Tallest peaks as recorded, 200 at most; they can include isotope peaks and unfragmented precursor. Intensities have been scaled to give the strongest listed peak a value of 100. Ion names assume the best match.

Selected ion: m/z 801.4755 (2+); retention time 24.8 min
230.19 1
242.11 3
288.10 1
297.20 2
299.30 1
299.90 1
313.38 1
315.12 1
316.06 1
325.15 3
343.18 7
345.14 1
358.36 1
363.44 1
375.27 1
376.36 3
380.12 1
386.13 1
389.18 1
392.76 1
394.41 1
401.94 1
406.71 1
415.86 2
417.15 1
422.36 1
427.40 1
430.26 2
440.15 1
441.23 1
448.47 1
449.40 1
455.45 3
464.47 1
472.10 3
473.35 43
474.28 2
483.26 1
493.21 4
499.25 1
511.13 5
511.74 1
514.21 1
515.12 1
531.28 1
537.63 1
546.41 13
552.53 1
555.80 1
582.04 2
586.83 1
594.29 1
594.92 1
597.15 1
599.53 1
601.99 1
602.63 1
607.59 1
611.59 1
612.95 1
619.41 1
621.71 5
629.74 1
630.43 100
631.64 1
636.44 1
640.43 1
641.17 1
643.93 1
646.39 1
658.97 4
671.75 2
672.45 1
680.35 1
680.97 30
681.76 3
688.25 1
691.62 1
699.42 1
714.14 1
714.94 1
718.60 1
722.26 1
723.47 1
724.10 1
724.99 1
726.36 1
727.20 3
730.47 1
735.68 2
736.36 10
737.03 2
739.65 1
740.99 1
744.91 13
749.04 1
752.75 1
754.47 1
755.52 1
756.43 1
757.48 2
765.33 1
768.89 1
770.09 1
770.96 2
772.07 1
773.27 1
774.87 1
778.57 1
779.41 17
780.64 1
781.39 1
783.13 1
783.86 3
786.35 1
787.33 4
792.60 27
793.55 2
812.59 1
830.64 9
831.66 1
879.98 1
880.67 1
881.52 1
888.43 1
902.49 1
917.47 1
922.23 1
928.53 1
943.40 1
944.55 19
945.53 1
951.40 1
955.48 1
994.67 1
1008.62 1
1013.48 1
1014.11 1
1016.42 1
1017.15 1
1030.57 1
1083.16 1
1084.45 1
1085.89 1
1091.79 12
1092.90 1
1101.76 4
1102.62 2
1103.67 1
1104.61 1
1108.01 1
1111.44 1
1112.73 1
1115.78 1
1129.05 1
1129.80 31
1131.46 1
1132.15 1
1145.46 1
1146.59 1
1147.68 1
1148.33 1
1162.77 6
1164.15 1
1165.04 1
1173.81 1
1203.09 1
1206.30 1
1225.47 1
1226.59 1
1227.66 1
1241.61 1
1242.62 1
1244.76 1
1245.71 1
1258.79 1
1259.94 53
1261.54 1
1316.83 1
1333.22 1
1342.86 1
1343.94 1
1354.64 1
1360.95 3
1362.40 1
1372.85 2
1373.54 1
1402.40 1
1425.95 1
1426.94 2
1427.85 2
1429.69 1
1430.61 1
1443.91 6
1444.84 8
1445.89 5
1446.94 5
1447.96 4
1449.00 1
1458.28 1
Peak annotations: y1 +K[+229.1629] = 376.36, y2 +P = 473.35, y3 +K[+229.1629] = 830.64, y4 +N = 944.55, y5 +F = 1091.79, y5 2+ = 546.41, y6 +A = 1162.77, y7 +P = 1259.94, y7 2+ = 630.43, y8 +T = 1360.95, y8 2+ = 680.97, y9 2+ +Q = 744.91, b2 +[+42.0106]-AQ = 242.11, b3 +T = 343.18, b5 +PA = 511.13, b8 +FNK[+229.1629] = 1129.80, y2-H2O = 455.45, b3-H2O = 325.15, b5-H2O = 493.21, a8 = 1101.76, y9-H2O 2+ or y9-NH3 2+ = 736.36, precursor-H2O 2+ = 792.60, y2 iso1 = 474.28, y3 iso1 = 831.66, y4 iso1 = 945.53, y5 iso1 = 1092.90
Ranked matches: {"[+42.0106]-AQTPAFNK[+229.1629]PK[+229.1629]": "firm"}
Chemical formula: C68[13C]8H122N16[15N]2O19 | Error: +1.4 ppm | From protein: Adenosine deaminase (Ada, P03958) | Residues: 2-11 | Taxon: Mus musculus | Order taken from the database: none

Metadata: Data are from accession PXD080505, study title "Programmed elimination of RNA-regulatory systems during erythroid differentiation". Species in the dataset: Homo sapiens and Mus musculus. Sample conditions: material: sorted blood reticulocytes; method: TMT multiplexed, SPS-MS3 with FAIMS; fraction: BPRP fraction 09. The digestion used trypsin. Fragmentation technique: CID. The fragment scans are low resolution (about ±0.5 m/z).